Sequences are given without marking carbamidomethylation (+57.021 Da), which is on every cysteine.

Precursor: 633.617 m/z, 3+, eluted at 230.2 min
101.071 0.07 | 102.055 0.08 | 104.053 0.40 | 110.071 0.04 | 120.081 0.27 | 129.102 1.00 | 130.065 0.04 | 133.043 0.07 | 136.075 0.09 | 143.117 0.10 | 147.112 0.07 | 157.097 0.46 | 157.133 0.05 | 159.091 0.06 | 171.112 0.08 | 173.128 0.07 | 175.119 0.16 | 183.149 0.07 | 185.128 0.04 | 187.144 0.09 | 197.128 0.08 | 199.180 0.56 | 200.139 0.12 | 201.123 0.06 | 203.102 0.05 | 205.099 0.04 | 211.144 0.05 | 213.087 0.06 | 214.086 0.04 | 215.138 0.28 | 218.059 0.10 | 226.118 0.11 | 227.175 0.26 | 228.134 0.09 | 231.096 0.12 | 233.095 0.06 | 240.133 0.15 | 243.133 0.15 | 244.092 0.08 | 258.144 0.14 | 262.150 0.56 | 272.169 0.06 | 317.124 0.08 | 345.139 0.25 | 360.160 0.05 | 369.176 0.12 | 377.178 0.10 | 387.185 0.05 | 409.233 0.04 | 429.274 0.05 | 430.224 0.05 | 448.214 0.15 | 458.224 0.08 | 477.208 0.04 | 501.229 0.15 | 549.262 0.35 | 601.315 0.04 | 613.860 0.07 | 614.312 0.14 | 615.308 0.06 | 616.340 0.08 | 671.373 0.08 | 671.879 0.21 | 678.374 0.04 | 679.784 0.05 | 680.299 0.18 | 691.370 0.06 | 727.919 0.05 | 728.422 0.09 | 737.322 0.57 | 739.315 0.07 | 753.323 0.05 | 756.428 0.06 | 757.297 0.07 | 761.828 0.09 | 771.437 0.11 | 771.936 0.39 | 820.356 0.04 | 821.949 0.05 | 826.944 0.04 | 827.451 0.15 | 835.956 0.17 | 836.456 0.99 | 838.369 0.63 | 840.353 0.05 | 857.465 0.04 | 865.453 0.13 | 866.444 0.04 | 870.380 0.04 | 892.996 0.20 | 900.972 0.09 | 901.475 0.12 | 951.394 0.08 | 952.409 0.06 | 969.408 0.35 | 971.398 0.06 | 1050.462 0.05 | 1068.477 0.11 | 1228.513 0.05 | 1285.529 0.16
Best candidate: (carb)-ITENIGCVMTGMTADSR - 0.99
Modified residues: carbamylation on the N-terminus | Molecular formula: C74H127N23O29S3 | Calculated monoisotopic mass: 1897.8332 Da | Species: Homo sapiens | Precursor neutral mass: 1897.829 Da
Labelled peaks: 102.055 Imm-E, 104.053 Imm-M, 129.102 a1, 133.043 Imm-C(cam), 143.117 internal-IG-CO, 157.097 b1, 171.112 internal-IG, 175.119 y1, 200.139 internal-NI-CO, 203.102 internal-TE-CO, 205.099 internal-MT-CO, 213.087 internal-TE-H2O, 218.059 internal-GC, 228.134 internal-NI, 231.096 internal-TE, 233.095 internal-MT, 240.133 b2-H2O, 244.092 internal-EN, 258.144 b2, 262.150 y2, 317.124 internal-GCV, 345.139 internal-TEN, 360.160 y7-H2O^2, 369.176 b3-H2O, 377.178 y3, 387.185 b3, 448.214 y4, 458.224 internal-TENI, 501.229 b4, 549.262 y5, 614.312 b5, 680.299 y6, 737.322 y7, 820.356 y8-H2O, 838.369 y8, 951.394 y9-H2O, 969.408 y9, 1050.462 y10-H2O, 1068.477 y10, 1228.513 y11, 1285.529 y12

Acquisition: Species of origin: Homo sapiens. Protein digestion was performed with trypsin. Note that fragmentation was by HCD.